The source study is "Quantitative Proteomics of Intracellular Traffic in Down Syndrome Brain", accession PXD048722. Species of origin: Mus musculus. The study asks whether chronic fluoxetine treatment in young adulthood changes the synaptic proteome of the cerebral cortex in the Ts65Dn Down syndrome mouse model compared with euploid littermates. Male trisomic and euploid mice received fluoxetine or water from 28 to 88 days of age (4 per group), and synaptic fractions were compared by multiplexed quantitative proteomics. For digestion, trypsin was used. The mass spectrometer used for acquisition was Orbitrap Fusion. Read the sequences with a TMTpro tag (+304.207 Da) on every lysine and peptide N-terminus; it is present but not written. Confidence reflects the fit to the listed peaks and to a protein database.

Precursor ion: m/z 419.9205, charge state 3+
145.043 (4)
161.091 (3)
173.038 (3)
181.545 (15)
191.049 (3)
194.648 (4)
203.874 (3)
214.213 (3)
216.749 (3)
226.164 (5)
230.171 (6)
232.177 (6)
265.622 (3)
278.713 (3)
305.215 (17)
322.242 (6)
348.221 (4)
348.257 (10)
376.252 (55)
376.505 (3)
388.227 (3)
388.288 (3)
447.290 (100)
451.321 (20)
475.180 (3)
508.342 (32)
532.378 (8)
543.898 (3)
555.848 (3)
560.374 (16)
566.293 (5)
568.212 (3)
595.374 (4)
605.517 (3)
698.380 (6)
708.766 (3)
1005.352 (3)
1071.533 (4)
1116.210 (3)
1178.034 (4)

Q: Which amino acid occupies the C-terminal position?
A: K, lysine.

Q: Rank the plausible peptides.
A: AAICSGK (99%)

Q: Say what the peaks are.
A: [(173.038, "internal-CS-H2O"), (191.049, "internal-CS"), (226.164, "y1++"), (305.215, "intact tag"), (348.257, "a1"), (376.252, "b1"), (447.290, "b2"), (451.321, "y1"), (508.342, "y2"), (532.378, "a3"), (560.374, "b3"), (595.374, "y3"), (698.380, "y4")]

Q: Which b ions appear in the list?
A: b1, b2 and b3.

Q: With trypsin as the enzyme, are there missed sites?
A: Zero.